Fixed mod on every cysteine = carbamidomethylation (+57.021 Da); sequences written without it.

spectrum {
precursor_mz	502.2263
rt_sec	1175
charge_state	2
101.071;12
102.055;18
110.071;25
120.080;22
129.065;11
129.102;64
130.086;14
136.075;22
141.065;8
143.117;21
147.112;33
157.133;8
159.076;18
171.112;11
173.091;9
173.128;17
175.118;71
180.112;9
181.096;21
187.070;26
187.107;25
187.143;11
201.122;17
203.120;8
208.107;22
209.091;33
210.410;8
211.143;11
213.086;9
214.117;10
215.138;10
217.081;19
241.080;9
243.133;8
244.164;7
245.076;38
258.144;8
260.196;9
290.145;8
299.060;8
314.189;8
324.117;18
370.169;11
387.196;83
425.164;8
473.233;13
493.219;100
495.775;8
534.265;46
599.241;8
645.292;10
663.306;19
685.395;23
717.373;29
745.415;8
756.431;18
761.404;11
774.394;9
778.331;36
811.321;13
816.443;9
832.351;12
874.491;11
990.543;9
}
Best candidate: QPDEFPDR
Match confidence: 99%
Modified residues: none
Precursor mass error: -2.6 ppm
Explained intensity: 48%
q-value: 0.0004
From protein: Microtubule-associated protein futsch-like (LOC116298974, A0A6P8ICI1)
Location: 41-48
Neutral mass: 1002.438 Da
Specificity: one end was not made by the enzyme
Order not shown by the fragments: Q1-P2
Interpreted peaks: a1 at 101.071; immonium E at 102.055; immonium F at 120.080; y1 at 175.118; b2-H2O at 208.107; b2-NH3 at 209.091; internal PD at 213.086; internal DE-CO at 217.081; internal DE at 245.076; y2 at 290.145; b3-NH3 at 324.117; y3-NH3 at 370.169; y3 at 387.196; precursor-H2O 2+ at 493.219; y4 at 534.265; b5-H2O at 599.241; y5-H2O at 645.292; y5 at 663.306; y6 at 778.331; b7-H2O at 811.321

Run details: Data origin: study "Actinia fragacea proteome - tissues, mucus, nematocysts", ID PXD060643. Sample origin: Actinia fragacea. Conditions of this sample: extract: SDT buffer protein extract, trypsin digest. Enzyme used for proteolysis: trypsin. The instrument in this experiment was Q Exactive HF; ions were fragmented by HCD.